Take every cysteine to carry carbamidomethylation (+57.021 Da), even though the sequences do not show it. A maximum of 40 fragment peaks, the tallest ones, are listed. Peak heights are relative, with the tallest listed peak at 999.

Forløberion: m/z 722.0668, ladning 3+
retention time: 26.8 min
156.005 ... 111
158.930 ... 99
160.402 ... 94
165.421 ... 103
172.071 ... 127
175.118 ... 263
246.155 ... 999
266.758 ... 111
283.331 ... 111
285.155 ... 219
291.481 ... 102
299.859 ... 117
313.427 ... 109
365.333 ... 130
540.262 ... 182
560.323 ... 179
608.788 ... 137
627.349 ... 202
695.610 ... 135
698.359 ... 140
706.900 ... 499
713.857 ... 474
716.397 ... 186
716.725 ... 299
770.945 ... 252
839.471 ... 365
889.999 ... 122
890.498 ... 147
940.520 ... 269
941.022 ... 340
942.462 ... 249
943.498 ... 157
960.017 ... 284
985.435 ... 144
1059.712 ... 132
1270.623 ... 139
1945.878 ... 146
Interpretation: NGITTHKAALTIAQNRIDAR
Estimated probability: 90%
Monoisotopic mass: 2163.1872 Da | Matched intensity: 60% | Cleavages seen: 9 of 19 | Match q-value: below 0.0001 | Precursor neutral mass: 2163.179 Da | Order taken from the database: N1-G2, A8-I12, A13-D18
Peak labels: 172.071 b2, 175.118 y1, 246.155 y2, 285.155 b3, 627.349 y11-NH3++, 706.900 y13++, 716.397 p-NH3+++, 716.725 p-NH3+++ 13C, 770.945 y14++, 839.471 y15++, 889.999 y16++, 890.498 y16++ 13C, 940.520 y17++, 941.022 y17++ 13C, 943.498 y8, 960.017 b18++

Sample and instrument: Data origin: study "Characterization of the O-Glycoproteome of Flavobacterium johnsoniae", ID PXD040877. The specimen is from Flavobacterium johnsoniae UW101. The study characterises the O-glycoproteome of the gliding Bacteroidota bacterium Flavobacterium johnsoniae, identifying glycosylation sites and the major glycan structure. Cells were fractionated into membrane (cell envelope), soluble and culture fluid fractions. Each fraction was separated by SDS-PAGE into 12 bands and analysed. Sample details: strain: UW101; extract: SDS-PAGE gel bands, trypsin digest. The peptides result from digestion with trypsin. These spectra were measured on Orbitrap Fusion Lumos.